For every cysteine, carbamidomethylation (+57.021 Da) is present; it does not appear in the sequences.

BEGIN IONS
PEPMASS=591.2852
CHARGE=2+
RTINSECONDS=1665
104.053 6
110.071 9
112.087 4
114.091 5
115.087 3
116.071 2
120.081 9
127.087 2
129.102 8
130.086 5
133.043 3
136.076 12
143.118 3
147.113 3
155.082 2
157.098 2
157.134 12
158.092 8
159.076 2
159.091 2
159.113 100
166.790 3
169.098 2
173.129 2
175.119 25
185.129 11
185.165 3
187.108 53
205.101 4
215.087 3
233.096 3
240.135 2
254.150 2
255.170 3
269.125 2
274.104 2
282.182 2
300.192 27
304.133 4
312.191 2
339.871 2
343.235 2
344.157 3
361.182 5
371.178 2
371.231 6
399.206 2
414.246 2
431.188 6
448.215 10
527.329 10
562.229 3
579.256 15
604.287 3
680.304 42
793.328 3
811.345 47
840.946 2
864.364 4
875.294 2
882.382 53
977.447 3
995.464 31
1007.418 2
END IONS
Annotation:
| m/z | ion |
|---|---|
| 175.119 | y1 |
| 361.182 | y3 |
| 448.215 | y4 |
| 579.256 | y5 |
| 680.304 | y6 |
| 811.345 | y7 |
| 882.382 | y8 |
| 995.464 | y9 |
| 187.108 | b2 |
| 300.192 | b3 |
| 371.231 | b4 |
| 158.092 | y1-17 |
| 344.157 | y3-17 |
| 431.188 | y4-17 |
| 562.229 | y5-17 |
| 793.328 | y7-18 |
| 864.364 | y8-18 |
| 977.447 | y9-18 |
| 169.098 | b2-18 |
| 282.182 | b3-18 |
| 159.113 | a2 |
| 343.235 | a4 |
| 157.134 | LA-28 internal |
| 185.129 | LA internal |
| 205.101 | MT-28 internal |
| 233.096 | MT internal |
| 274.104 | SGE internal |
| 304.133 | AMT internal |
| 104.053 | immonium M |
| 112.087 | immonium R-17 |
Peptide: SVLAMTMSGER [0.99]
Modifications: none
Theoretical neutral mass: 1180.5580 Da
Error: -1.8 ppm
Intensity explained: 81%
Source protein: 26S proteasome non-ATPase regulatory subunit 2 (PSMD2, Q13200)
Location: 127-137
Observed mass: 1180.556 Da
Order not fixed by the main ion series: S1-V2, G9-E10

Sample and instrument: The biological material was derived from Homo sapiens. Peptide fragmentation: HCD.